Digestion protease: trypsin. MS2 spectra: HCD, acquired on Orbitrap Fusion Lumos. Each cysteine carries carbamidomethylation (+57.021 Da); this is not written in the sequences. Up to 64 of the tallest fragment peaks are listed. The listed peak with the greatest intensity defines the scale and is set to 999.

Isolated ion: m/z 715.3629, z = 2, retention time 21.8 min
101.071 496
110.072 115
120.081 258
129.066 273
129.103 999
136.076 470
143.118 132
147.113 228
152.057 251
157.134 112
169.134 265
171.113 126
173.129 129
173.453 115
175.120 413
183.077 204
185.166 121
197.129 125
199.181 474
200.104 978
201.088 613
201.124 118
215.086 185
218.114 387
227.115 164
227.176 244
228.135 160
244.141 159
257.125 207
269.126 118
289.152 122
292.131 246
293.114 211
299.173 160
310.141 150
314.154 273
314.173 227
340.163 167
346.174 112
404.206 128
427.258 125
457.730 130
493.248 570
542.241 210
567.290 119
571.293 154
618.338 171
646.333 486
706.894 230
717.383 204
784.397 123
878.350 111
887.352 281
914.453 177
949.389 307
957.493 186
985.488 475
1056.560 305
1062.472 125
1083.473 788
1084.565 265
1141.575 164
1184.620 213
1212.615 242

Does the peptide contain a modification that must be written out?
No, none.

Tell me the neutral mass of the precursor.
1428.711 Da. Working: subtract the proton mass 1.00728 from the m/z, then multiply by 2.

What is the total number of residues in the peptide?
Residue count: 15.

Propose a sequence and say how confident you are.
SRPFSAPGNAVGAQA
Confidence: confident, 99%
Alternatives: none found

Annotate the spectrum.
218.114 is y(2), 289.152 is y(3), 346.174 is y(4), 784.397 is y(9), 244.141 is b(2), 646.333 is b(6), 914.453 is b(9), 457.730 is b(9)²⁺, 985.488 is b(10), 493.248 is b(10)²⁺, 1084.565 is b(11), 1141.575 is b(12), 571.293 is b(12)²⁺, 1212.615 is b(13), 200.104 is y(2)-H2O, 201.088 is y(2)-NH3, 227.115 is b(2)-NH3, 618.338 is a(6), 957.493 is a(10), 1056.560 is a(11), 1184.620 is a(13), 228.135 is internal AVG, 257.125 is internal GAQ, 269.126 is internal PGN, 299.173 is internal AVGA, 340.163 is internal APGN, 101.071 is immonium Q, 120.081 is immonium F

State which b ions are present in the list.
b2, b6, b9, b10, b11, b12 and b13.

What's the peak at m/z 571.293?
The peak at m/z 571.293 belongs to b(12)²⁺, i.e. the first 12 residues (SRPFSAPGNAVG), charge 2+.